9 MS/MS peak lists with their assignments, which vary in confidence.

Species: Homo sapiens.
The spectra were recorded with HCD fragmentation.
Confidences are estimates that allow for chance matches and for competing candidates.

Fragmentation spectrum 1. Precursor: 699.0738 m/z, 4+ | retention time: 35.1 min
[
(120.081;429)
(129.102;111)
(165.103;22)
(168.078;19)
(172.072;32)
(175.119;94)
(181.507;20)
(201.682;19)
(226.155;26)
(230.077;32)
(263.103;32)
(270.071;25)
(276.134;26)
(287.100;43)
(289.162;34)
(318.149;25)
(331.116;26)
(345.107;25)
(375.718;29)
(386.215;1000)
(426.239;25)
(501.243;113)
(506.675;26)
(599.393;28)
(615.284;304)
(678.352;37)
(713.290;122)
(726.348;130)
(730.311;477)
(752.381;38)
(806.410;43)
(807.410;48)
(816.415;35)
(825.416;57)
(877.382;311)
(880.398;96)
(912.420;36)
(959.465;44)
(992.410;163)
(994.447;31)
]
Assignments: 120.08 [F immonium]; 172.07 [int. GN]; 175.12 [y1]; 230.08 [int. ND]; 263.10 [int. DF]; 276.13 [int. FQ]; 287.10 [int. GND]; 289.16 [y2]; 345.11 [int. DND]; 386.22 [y3]; 501.24 [y4]; 615.28 [y5]; 678.35 [b11²⁺]; 713.29 [y6-NH3]; 730.31 [y6]; 807.41 [b13-NH3²⁺]; 877.38 [y7]; 992.41 [y8]
Proposed peptides:
  (+43.01)-PPFMRNKRVADFQGNDFDNDPNR [good]
Calculated monoisotopic mass: 2792.2837 Da | Explained intensity: 78% | Backbone bonds with an ion: 9 of 22 | Precursor neutral mass: 2792.266 Da

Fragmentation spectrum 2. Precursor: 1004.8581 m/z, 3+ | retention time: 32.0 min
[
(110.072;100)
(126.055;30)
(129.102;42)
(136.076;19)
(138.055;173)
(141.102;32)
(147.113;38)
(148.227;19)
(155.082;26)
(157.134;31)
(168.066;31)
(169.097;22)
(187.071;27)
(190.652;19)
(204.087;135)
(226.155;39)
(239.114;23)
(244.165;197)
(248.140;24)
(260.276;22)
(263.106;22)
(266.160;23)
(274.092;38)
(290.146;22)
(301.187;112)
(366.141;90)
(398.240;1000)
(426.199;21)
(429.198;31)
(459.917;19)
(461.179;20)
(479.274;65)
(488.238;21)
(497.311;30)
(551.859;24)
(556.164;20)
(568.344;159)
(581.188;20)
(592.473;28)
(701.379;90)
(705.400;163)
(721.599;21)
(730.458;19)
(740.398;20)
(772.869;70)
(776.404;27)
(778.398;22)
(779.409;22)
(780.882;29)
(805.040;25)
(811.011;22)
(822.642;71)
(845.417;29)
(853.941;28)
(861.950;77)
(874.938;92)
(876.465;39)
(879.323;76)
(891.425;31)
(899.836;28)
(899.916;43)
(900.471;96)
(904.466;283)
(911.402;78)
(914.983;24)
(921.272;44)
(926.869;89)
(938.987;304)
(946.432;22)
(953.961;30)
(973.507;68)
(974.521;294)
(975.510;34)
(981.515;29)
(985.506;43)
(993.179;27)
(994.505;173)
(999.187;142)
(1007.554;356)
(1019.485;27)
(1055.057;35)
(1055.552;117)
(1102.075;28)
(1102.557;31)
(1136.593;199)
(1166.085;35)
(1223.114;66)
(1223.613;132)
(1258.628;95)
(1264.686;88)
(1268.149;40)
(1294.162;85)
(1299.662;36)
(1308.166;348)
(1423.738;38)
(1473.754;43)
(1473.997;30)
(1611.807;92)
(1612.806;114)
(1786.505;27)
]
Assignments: 110.07 [H immonium]; 129.10 [y1-H2O]; 141.10 [a2]; 147.11 [y1]; 155.08 [int. PG]; 169.10 [b2]; 187.07 [int. DA]; 226.16 [y2-H2O]; 244.17 [y2]; 248.14 [b3-H2O]; 266.16 [int. HK]; 301.19 [y3]; 398.24 [y4]; 426.20 [int. PEAQ]; 479.27 [b5]; 497.31 [y5]; 568.34 [y6]; 701.38 [y14²⁺]; 740.40 [y8]; 776.40 [b8]; 874.94 [b17²⁺]; 876.47 [a9]; 900.47 [y18-H2O²⁺]; 904.47 [b9]; 938.99 [b18²⁺]; 994.51 [b19-H2O²⁺]; 999.19 [prec-NH3³⁺]; 1007.55 [y11]; 1055.06 [y21²⁺]; 1136.59 [y12]; 1223.11 [b24²⁺]; 1223.61 [b24²⁺+i]; 1258.63 [b25²⁺]; 1264.69 [y13]; 1299.66 [b26-NH3²⁺]; 1308.17 [b26²⁺]; 1611.81 [b16]; 1612.81 [b16+i]
Proposed peptides:
  APPGRPEAQPPPLSSEHKEPVAGDAVPGPK [firm]
Calculated monoisotopic mass: 3011.5465 Da | Explained intensity: 62% | Backbone bonds with an ion: 15 of 29 | Precursor neutral mass: 3011.552 Da

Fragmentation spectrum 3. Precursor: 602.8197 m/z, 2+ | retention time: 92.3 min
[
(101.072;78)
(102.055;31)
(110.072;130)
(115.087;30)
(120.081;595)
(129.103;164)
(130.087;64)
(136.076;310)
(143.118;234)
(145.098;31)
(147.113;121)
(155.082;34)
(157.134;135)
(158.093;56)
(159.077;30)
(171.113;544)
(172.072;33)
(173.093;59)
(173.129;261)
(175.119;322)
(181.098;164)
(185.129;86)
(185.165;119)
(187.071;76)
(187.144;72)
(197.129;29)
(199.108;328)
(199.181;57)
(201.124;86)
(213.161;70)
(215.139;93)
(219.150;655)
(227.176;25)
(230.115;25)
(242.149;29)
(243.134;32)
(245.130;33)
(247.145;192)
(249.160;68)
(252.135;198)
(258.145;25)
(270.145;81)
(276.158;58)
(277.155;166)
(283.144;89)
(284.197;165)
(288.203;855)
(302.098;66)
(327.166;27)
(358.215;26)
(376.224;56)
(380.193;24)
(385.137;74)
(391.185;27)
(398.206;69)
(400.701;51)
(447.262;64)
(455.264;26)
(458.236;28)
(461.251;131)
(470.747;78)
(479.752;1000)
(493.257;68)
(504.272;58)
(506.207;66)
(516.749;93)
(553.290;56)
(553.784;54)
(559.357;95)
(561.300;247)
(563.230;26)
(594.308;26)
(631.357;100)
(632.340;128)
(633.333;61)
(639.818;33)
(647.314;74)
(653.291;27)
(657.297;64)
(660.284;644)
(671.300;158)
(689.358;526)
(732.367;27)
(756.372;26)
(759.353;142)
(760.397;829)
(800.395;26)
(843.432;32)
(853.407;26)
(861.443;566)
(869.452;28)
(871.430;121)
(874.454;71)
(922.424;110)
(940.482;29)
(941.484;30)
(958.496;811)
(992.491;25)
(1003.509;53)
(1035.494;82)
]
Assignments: 120.08 [F immonium]; 145.10 [int. TA-CO]; 155.08 [int. TA-H2O]; 158.09 [y1-NH3]; 159.08 [int. GT]; 171.11 [int. PT-CO]; 173.09 [int. TA]; 175.12 [y1]; 181.10 [int. PT-H2O]; 199.11 [int. PT]; 219.15 [a2]; 230.12 [int. TAG]; 245.13 [int. FP]; 247.15 [b2]; 252.14 [int. PTA-H2O]; 270.15 [int. PTA]; 288.20 [y2]; 327.17 [int. PTAG]; 398.21 [int. PTAGA]; 470.75 [y10-H2O²⁺]; 479.75 [y10²⁺]; 553.29 [y11²⁺]; 561.30 [y5]; 594.31 [prec-NH3²⁺]; 632.34 [y6]; 689.36 [y7]; 760.40 [y8]; 843.43 [y9-H2O]; 861.44 [y9]; 940.48 [y10-H2O]; 941.48 [y10-H2O+i]; 958.50 [y10]
Proposed peptides:
  VFPTAGAGTDLR [firm]
Calculated monoisotopic mass: 1203.6248 Da | Explained intensity: 60% | Backbone bonds with an ion: 9 of 11 | Precursor neutral mass: 1203.625 Da

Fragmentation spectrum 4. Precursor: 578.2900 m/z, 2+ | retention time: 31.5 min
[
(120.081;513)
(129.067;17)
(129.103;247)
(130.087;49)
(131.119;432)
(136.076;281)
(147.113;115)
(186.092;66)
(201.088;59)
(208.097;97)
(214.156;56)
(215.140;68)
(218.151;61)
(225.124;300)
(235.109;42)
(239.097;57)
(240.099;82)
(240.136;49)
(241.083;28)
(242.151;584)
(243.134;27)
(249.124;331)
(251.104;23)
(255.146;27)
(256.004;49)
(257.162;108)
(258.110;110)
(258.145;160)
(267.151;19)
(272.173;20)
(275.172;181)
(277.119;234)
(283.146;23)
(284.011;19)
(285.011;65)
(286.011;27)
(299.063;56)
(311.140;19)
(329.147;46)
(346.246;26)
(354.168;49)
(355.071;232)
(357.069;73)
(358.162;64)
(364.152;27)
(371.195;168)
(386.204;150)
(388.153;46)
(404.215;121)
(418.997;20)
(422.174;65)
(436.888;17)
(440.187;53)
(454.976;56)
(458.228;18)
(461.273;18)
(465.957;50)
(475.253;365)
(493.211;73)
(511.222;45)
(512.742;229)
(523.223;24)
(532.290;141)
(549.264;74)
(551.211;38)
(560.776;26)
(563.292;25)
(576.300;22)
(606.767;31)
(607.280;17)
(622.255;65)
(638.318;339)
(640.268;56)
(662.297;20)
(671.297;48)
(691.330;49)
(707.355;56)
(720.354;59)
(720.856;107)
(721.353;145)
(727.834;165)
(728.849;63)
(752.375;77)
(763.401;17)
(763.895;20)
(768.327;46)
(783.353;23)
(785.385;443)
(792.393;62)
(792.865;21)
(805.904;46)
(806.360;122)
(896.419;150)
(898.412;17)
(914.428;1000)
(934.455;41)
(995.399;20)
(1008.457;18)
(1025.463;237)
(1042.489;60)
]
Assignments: 120.08 [F immonium]; 129.10 [y1-H2O]; 130.09 [y1-NH3]; 136.08 [Y immonium]; 147.11 [y1]; 201.09 [int. AE]; 214.16 [a2]; 225.12 [b2-NH3]; 235.11 [int. YA]; 240.10 [int. QE-H2O]; 242.15 [b2]; 249.12 [int. EF-CO]; 257.16 [y2-H2O]; 258.11 [int. QE]; 258.15 [y2-NH3]; 275.17 [y2]; 277.12 [int. EF]; 283.15 [int. FY-CO]; 311.14 [int. FY]; 329.15 [int. AEQ]; 354.17 [b3-NH3]; 364.15 [int. YAE]; 371.20 [b3]; 386.20 [y3-H2O]; 404.22 [y3]; 422.17 [int. EFY-H2O]; 440.19 [int. EFY]; 458.23 [y4-NH3]; 475.25 [y4]; 511.22 [int. EFYA]; 512.74 [y8-H2O²⁺]; 638.32 [y5]; 785.39 [y6]; 896.42 [y7-H2O]; 914.43 [y7]; 1025.46 [y8-NH3]; 1042.49 [y8]
Proposed peptides:
  LQEFYAEQK [firm]
Calculated monoisotopic mass: 1154.5608 Da | Explained intensity: 66% | Backbone bonds with an ion: 8 of 8 | Precursor neutral mass: 1154.565 Da

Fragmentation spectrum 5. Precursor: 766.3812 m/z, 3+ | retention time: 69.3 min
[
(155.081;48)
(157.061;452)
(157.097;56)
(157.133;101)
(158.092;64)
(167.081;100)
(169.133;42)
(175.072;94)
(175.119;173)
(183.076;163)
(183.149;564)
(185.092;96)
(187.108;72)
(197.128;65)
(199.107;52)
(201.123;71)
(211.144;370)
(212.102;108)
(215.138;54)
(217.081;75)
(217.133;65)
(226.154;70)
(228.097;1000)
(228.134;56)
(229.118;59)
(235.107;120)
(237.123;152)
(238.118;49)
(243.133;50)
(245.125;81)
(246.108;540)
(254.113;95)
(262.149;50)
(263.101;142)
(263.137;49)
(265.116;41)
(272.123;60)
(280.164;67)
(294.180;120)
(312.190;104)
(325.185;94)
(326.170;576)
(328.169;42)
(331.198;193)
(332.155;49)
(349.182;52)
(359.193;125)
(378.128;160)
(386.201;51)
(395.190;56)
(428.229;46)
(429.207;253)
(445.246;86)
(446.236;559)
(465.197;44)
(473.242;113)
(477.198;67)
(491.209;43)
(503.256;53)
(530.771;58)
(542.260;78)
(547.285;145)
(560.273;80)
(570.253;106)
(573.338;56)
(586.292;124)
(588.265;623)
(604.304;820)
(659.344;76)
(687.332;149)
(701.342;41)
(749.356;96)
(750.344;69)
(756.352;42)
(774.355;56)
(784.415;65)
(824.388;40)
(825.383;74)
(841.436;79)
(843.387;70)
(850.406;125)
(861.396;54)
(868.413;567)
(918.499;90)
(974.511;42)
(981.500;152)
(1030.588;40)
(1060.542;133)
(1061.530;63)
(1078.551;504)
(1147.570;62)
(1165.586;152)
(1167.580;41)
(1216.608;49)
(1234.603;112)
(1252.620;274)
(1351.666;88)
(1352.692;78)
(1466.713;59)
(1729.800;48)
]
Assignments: 157.06 [b2-H2O]; 157.10 [int. SP-CO]; 158.09 [y1-NH3]; 167.08 [int. SP-H2O]; 175.07 [b2]; 175.12 [y1]; 183.15 [int. IP-CO]; 185.09 [int. SP]; 187.11 [int. VS]; 197.13 [int. LT-H2O]; 199.11 [int. TP]; 201.12 [int. LD-CO]; 211.14 [int. IP]; 215.14 [int. LT]; 228.10 [b3-H2O]; 229.12 [int. LD]; 235.11 [int. DF-CO]; 237.12 [int. TY-CO]; 245.13 [y2-NH3]; 246.11 [b3]; 254.11 [int. SSP-H2O]; 262.15 [y2]; 263.10 [int. DF]; 265.12 [int. TY]; 272.12 [int. SSP]; 294.18 [int. PLT-H2O]; 312.19 [int. PLT]; 326.17 [int. PLD]; 331.20 [a4]; 332.16 [y3-NH3]; 349.18 [y3]; 359.19 [b4]; 378.13 [int. DFD]; 428.23 [y4-H2O]; 429.21 [y4-NH3]; 446.24 [y4]; 473.24 [int. PLDF]; 477.20 [int. DFDV]; 491.21 [int. LDFD]; 530.77 [y10-H2O²⁺]; 547.29 [y5]; 586.29 [y6-H2O]; 588.27 [int. PLDFD]; 604.30 [y6]; 687.33 [int. PLDFDV]; 749.36 [y7-H2O]; 750.34 [y7-NH3]; 850.41 [y8-H2O]; 868.41 [y8]; 981.50 [y9]; 1060.54 [y10-H2O]; 1061.53 [y10-NH3]; 1078.55 [y10]; 1147.57 [y11-H2O]; 1165.59 [y11]; 1234.60 [y12-H2O]; 1252.62 [y12]; 1466.71 [y14]
Proposed peptides:
  SSAIPLDFDVSSPLTYGTPSSR [firm]
Calculated monoisotopic mass: 2296.1223 Da | Explained intensity: 80% | Backbone bonds with an ion: 15 of 21 | Precursor neutral mass: 2296.122 Da

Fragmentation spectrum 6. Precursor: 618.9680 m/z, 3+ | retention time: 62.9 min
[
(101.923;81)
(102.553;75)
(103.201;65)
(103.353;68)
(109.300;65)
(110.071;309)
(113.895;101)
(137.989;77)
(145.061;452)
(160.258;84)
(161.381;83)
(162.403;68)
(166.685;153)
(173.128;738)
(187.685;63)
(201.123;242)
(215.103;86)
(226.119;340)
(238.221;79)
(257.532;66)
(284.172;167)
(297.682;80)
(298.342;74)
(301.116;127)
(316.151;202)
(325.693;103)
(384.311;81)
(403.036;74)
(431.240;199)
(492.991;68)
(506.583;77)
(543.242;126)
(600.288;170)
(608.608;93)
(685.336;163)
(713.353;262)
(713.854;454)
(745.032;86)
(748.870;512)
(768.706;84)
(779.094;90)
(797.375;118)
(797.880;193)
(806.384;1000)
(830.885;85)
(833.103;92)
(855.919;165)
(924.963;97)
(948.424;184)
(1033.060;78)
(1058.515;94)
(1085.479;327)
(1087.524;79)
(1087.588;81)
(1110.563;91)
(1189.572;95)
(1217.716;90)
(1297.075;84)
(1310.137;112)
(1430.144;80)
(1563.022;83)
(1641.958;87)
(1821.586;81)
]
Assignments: 110.07 [H immonium]; 145.06 [b1]; 215.10 [int. VD]; 226.12 [b2-H2O]; 284.17 [y2]; 301.12 [int. DAGG]; 431.24 [y3]; 543.24 [y8²⁺]; 713.35 [y12²⁺]; 713.85 [y12²⁺+i]; 748.87 [y13²⁺]; 797.38 [y14-H2O²⁺]; 797.88 [y14-H2O²⁺+i]; 806.38 [y14²⁺]; 855.92 [y15²⁺]; 948.42 [y7]; 1085.48 [y8]
Proposed peptides:
  (+43.01)-TVDAGGLIHC(+57.02)IEDFHK [firm]
Calculated monoisotopic mass: 1853.8730 Da | Explained intensity: 50% | Backbone bonds with an ion: 8 of 15 | Precursor neutral mass: 1853.882 Da

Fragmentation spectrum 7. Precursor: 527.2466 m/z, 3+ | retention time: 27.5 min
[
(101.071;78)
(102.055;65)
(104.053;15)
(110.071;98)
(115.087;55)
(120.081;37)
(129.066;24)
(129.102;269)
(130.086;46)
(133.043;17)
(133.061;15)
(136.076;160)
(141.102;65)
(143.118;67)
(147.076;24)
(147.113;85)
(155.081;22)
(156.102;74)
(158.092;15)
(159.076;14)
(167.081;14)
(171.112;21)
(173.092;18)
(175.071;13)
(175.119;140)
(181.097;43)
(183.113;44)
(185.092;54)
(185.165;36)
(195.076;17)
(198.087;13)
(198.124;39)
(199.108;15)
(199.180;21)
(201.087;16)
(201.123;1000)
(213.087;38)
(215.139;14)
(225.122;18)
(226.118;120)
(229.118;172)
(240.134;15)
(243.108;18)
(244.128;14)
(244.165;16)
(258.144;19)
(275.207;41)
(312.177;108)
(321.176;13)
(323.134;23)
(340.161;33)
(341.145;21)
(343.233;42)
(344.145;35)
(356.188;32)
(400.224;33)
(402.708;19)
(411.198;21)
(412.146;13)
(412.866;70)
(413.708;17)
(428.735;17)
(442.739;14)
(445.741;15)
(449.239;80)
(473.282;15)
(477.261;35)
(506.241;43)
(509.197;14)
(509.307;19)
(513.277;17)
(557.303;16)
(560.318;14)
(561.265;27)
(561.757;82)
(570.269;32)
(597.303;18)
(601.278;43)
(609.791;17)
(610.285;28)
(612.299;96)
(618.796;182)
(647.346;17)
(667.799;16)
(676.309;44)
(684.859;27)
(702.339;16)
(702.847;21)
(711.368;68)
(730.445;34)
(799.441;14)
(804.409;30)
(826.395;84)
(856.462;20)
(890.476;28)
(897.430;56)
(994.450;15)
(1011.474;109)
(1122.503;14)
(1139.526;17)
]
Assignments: 101.07 [Q immonium]; 110.07 [H immonium]; 136.08 [Y immonium]; 158.09 [y1-NH3]; 175.12 [y1]; 185.09 [int. DP-CO]; 198.12 [int. PQ-CO]; 201.12 [a2]; 213.09 [int. DP]; 225.12 [y3²⁺]; 226.12 [int. PQ]; 229.12 [b2]; 243.11 [int. QN]; 312.18 [y2]; 340.16 [int. PQN]; 341.15 [int. DPQ]; 344.15 [b3]; 356.19 [y5²⁺]; 411.20 [int. PQNA]; 412.87 [y10³⁺]; 449.24 [y3]; 506.24 [y8²⁺]; 561.27 [y9-H2O²⁺]; 561.76 [y9-NH3²⁺]; 570.27 [y9²⁺]; 609.79 [y10-H2O²⁺]; 610.29 [y10-NH3²⁺]; 612.30 [y4]; 618.80 [y10²⁺]; 667.80 [y11-NH3²⁺]; 676.31 [y11²⁺]; 711.37 [y5]; 826.40 [y6]; 897.43 [y7]; 994.45 [y8-NH3]; 1011.47 [y8]; 1122.50 [y9-NH3]; 1139.53 [y9]
Proposed peptides:
  DIDPQNADVYHHR [firm]
Calculated monoisotopic mass: 1578.7175 Da | Explained intensity: 63% | Backbone bonds with an ion: 11 of 12 | Precursor neutral mass: 1578.718 Da

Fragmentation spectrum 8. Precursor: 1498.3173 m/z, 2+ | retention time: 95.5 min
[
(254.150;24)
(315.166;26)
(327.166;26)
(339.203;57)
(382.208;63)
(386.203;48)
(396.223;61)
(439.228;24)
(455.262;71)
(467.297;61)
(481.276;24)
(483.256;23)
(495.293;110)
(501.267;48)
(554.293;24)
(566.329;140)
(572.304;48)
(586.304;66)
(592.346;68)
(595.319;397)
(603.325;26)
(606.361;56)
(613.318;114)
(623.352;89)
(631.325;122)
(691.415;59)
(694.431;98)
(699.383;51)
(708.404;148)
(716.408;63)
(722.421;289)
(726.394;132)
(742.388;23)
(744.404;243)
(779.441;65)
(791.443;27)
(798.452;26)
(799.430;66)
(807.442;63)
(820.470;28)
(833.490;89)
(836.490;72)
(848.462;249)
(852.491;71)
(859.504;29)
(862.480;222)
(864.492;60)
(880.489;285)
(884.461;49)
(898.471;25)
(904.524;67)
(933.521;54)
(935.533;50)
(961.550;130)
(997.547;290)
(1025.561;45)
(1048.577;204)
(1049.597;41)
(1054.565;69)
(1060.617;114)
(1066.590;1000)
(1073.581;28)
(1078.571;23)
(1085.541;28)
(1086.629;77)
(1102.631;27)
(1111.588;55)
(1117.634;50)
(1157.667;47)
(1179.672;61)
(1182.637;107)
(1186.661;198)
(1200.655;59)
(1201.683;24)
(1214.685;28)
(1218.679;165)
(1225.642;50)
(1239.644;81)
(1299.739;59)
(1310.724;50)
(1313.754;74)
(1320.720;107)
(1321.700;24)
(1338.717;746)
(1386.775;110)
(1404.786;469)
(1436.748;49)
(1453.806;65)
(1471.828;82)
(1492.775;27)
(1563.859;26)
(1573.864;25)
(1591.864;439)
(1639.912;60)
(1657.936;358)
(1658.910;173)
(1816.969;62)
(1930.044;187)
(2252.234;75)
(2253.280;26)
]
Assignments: 254.15 [int. PGV]; 315.17 [int. GVGT]; 327.17 [y4-H2O]; 339.20 [int. PGAI]; 382.21 [int. PGIGG]; 439.23 [int. PGVGGA]; 483.26 [y6-H2O]; 495.29 [int. PGIGGI]; 501.27 [y6]; 554.29 [y7-H2O]; 572.30 [y7]; 603.33 [a8]; 613.32 [b8-H2O]; 631.33 [b8]; 716.41 [a9]; 726.39 [b9-H2O]; 744.40 [b9]; 799.43 [y10]; 898.47 [b11]; 997.55 [b12]; 1048.58 [y13-H2O]; 1054.57 [b13]; 1066.59 [y13]; 1111.59 [b14]; 1179.67 [y14]; 1182.64 [b15]; 1239.64 [b16]; 1310.72 [a17]; 1320.72 [b17-H2O]; 1338.72 [b17]; 1386.78 [y17-H2O]; 1404.79 [y17]; 1492.78 [b19]; 1563.86 [a20]; 1573.86 [b20-H2O]; 1591.86 [b20]; 1639.91 [y20-H2O]; 1657.94 [y20]; 1816.97 [b23]; 1930.04 [b24]; 2252.23 [y28]
Proposed peptides:
  FGAGAAGVLPGVGGAGVPGVPGAIPGIGGIAGVGTPA [good]
Calculated monoisotopic mass: 2994.6291 Da | Explained intensity: 54% | Backbone bonds with an ion: 16 of 36 | Precursor neutral mass: 2994.620 Da

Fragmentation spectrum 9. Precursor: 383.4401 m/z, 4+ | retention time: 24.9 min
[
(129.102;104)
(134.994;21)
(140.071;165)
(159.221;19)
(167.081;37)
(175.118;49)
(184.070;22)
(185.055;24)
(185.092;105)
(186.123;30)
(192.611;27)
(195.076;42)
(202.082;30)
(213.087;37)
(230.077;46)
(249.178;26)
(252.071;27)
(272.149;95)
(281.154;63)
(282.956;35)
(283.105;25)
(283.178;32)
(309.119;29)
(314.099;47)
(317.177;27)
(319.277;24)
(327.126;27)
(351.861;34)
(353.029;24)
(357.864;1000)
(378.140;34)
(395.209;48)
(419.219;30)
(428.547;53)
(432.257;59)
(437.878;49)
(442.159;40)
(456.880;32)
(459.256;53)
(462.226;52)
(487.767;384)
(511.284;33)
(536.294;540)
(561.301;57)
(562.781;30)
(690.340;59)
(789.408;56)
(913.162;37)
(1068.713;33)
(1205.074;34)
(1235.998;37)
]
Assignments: 175.12 [y1]; 186.12 [int. GK]; 213.09 [b2-NH3]; 272.15 [y4-H2O²⁺]; 281.15 [y4²⁺]; 283.18 [int. PGK]; 327.13 [b3-H2O]; 357.86 [y9³⁺]; 395.21 [y6²⁺]; 432.26 [y3]; 442.16 [b4-H2O]; 459.26 [y7²⁺]; 487.77 [y8²⁺]; 511.28 [int. PGKVE]; 536.29 [y9²⁺]; 561.30 [y4]; 690.34 [y5]; 789.41 [y6]
Proposed peptides:
  QTN(+0.98)DPGKVEEKER [tentative]
  Q(+0.98)TNDPGKVEEKER [tentative]
Precursor neutral mass: 1529.731 Da